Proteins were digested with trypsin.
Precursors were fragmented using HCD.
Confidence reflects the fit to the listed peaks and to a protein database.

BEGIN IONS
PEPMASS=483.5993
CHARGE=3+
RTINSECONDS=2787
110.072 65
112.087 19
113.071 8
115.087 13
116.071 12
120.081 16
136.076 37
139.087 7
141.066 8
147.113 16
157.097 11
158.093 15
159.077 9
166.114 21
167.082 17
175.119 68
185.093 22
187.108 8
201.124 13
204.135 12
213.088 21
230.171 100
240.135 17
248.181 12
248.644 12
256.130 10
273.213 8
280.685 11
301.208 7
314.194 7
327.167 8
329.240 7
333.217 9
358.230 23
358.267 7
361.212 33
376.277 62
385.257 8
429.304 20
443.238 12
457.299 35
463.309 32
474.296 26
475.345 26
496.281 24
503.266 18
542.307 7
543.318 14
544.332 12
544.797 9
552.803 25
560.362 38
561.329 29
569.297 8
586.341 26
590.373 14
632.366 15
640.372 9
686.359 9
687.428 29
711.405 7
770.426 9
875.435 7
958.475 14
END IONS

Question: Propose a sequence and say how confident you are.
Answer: (+229.16)-MISANGSVERR
P(correct): 99%

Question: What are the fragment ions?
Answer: 112.087 Imm-R-17, 158.093 y1-17, 166.114 y2^2, 175.119 y1, 230.171 tag ion, 314.194 y2-17, 333.217 a1, 361.212 b1, 443.238 y3-17, 474.296 b2, 542.307 y4-17, 543.318 b3-18, 544.797 y10^2, 561.329 b3, 632.366 b4, 686.359 y6-17, 958.475 y9-17

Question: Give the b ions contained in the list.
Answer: b1, b2, b3 and b4.

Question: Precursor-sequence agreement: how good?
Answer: The calculated value is m/z 483.5996, and the resulting error is -0.5 ppm.